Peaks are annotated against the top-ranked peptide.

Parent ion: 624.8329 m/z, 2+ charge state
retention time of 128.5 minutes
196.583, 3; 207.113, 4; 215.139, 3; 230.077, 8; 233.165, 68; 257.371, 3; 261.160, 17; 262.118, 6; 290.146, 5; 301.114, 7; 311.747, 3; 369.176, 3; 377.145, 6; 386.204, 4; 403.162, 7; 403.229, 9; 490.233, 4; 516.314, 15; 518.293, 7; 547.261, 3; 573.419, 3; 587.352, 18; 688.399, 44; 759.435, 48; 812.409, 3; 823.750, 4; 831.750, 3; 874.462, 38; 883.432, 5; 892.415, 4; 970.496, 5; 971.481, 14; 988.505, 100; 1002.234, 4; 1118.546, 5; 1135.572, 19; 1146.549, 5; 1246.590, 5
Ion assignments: y2 +DR = 290.15, y3 +L = 403.23, y4 +L = 516.31, y5 +A = 587.35, y6 +T = 688.40, y7 +A = 759.44, y8 +D = 874.46, y9 +N = 988.51, y10 +F = 1135.57, b2 +LF = 261.16, b4 +ND = 490.23, y3-17 = 386.20, y9-18 = 970.50, y9-17 = 971.48, y10-17 = 1118.55, a2 = 233.17, int(ND) = 230.08, int(FN) = 262.12, int(NDA) = 301.11, int(FND) = 377.15
Likeliest peptide: LFNDATALLDR
Confidence: 99%
Close rivals: none in contention
Calculated monoisotopic mass: 1247.6510 Da
Precursor error: +0.2 ppm
Share of listed intensity explained: 86%
Bond coverage: 9 of 10
Protein: Methionine synthase (metH, Q8KBD1)
Taxon: Chlorobaculum tepidum
Neutral mass: 1247.651 Da
Order not fixed by the main ion series: D10-R11

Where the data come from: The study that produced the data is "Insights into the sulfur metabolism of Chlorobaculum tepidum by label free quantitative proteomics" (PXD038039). Organism: Chlorobaculum tepidum TLS. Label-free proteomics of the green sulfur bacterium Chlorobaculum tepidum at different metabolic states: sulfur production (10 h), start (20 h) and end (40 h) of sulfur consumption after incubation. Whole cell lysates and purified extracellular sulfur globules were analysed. Sample details: material: whole cell lysate; time: 20 hours post incubation. The sample was digested using trypsin. The peptide ions were fragmented by HCD.